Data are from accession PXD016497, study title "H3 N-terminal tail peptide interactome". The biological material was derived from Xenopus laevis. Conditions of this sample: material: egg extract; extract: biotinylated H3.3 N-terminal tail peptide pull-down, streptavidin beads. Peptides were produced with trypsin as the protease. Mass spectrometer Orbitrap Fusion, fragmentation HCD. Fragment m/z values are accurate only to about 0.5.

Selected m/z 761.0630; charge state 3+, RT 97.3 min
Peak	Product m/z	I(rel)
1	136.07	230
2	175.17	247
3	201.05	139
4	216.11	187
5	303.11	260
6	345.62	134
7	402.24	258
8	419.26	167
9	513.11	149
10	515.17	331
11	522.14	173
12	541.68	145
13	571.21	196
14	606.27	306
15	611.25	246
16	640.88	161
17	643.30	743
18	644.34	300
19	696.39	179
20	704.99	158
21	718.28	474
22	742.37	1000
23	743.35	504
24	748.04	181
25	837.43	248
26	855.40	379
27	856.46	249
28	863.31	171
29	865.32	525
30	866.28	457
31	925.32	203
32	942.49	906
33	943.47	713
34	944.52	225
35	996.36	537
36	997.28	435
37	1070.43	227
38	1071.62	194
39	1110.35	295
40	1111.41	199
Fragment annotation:
* 742.37 = y_6
* 942.49 = y_8
* 643.30 = y_5
* 996.36 = b_8
* 865.32 = b_7
* 743.35 = y_6 isotope
* 718.28 = b_6
* 997.28 = b_8 isotope
* 855.40 = y_7
* 515.17 = y_4
* 606.27 = b_10++
* 644.34 = y_5 isotope
* 1110.35 = b_9
* 303.11 = y_2
* 402.24 = y_3
* 856.46 = y_7 isotope
* 837.43 = y_7-H2O
* 175.17 = y_1
* 1070.43 = y_9
* 1111.41 = b_9 isotope
* 571.21 = b_5
* 1071.62 = y_9 isotope
Likeliest peptide: ADREVFFMNTQSIVQLVQR (99%)
Molecular formula: C100H161N29O30S; Explained intensity: 69%; Bonds covered: 14 of 18; From protein: acetyl-CoA carboxylase (LOC108715603, A0A1L8HZX3); Residues: 1059-1077; Residues the ladder does not order: A1-V5